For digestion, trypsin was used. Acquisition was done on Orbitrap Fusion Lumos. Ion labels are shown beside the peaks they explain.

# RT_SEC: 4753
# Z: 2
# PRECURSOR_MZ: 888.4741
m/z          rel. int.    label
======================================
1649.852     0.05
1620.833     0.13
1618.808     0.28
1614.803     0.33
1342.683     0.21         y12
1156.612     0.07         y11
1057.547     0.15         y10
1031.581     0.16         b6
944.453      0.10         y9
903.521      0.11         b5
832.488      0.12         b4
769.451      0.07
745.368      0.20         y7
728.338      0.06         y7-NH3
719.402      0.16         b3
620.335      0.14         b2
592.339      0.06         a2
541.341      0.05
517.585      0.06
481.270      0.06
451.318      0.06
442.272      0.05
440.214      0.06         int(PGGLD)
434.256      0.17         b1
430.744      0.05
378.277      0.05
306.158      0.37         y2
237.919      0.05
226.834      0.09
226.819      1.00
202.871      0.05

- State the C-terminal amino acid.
  Arginine, symbol R.

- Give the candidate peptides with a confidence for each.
  (tmtpro)-EWVLAQPGGLDMR
Assignment confidence: confident